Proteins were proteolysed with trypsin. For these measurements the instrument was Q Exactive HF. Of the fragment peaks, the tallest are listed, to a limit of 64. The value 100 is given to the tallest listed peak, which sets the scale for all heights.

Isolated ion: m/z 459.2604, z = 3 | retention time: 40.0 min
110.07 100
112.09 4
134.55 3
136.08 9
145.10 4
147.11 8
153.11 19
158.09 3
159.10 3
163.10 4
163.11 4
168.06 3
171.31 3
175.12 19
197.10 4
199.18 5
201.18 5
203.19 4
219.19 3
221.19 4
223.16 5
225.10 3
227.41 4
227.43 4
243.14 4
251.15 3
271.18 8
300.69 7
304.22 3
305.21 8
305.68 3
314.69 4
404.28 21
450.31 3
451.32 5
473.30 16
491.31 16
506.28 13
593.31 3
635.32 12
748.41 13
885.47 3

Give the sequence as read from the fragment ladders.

The precursor at m/z 459.2604, charge 3+, has a neutral mass of 1374.759 Da.

y series, reading in from the C-terminus, initial value water plus a proton (19.018):
y1 175.12: +156.10 = R
y ion 506.28: +331.16 = residues left unassigned
y ion 635.32: +129.04 = E
y ion 748.41: +113.09 = L/I
y ion 885.47: +137.06 = H
Last y ion to whole peptide (MH+): 490.30 = a gap, perhaps W, or S + V, after taking off the terminal +304.21

b series, read from the N-terminus, beginning at a proton (1.007):
b1 404.28: +403.27 = V with the terminal +304.21
b2 491.31: +87.03 = S

Reading, N- to C-terminus: (itraq8)-VSHLE(331.16 Da)R (unresolved stretches are given as masses). L is written for L/I.

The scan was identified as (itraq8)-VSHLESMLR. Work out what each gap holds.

331.16 Da is SML, whose residues add up to 331.157.
The peptide's calculated mass is 1374.760 Da.

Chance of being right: 0.99
Annotation:
immonium H 110.07
immonium R-NH3 112.09
y1-NH3 158.09
y1 175.12
internal-SH-CO 197.10
internal-HL-CO 223.16
internal-SH 225.10
internal-LE 243.14
internal-HL 251.15
y2-NH3 271.18
tag ion 305.21
b3-H2O++ 305.68
b3++ 314.69
b1 404.28
b2-H2O 473.30
b2 491.31
y4 506.28
y5 635.32
y6 748.41
y7 885.47